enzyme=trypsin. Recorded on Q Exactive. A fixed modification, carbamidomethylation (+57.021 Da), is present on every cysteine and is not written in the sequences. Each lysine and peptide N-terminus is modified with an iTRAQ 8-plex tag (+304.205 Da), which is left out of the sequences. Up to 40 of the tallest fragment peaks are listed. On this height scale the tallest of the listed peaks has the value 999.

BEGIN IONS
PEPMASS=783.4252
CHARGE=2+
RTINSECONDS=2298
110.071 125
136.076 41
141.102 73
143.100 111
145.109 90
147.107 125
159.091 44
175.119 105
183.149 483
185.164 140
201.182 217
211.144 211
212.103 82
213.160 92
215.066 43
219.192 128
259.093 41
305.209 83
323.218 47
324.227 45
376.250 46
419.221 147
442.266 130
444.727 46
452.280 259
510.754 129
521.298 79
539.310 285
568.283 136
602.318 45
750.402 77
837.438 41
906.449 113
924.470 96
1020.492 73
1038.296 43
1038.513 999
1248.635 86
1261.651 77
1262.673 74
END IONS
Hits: {"FSPNSSNPIIVS": 0.99}
Calculated mass: 1564.8404 Da | Error: -2.9 ppm | Matched intensity: 42% | Residues the ladder does not order: P3-N4, P8-I9, I10-S12
Fragment annotation: 452.280 (b1), 539.310 (b2), 750.402 (b4), 837.438 (b5), 924.470 (b6), 1038.513 (b7), 1248.635 (b9), 521.298 (b2-H2O), 906.449 (b6-H2O), 1020.492 (b7-H2O), 324.227 (int PII), 305.209 (cleaved tag)